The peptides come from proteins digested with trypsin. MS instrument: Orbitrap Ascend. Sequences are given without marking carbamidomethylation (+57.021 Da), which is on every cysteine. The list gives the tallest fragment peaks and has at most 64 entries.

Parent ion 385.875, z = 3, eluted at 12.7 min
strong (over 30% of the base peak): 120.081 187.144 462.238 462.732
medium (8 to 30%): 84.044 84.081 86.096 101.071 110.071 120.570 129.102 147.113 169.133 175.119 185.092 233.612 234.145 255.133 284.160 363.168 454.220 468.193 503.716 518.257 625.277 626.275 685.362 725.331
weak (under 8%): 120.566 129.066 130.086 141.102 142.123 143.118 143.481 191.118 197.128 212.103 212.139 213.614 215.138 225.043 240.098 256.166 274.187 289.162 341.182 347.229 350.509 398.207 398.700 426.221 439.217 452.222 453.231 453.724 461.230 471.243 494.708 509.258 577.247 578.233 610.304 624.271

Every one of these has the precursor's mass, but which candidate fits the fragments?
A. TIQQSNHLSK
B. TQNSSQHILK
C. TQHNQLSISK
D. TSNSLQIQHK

Candidate A.

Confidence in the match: 99%
Peak annotations:
187.144: a2
462.732: y8-NH3(2+)
462.238: y8-H2O(2+)
101.071: imm. Q
110.071: imm. H
129.102: y1-H2O
84.044: imm. Q-NH3
84.081: imm. K-NH3
234.145: y2
86.096: imm. L/I
685.362: y6
147.113: y1
215.138: b2
130.086: y1-NH3
347.229: y3
197.128: b2-H2O
398.700: y7-NH3(2+)
398.207: y7-H2O(2+)
453.231: b8-NH3(2+)
452.222: internal SNHL
471.243: y8(2+)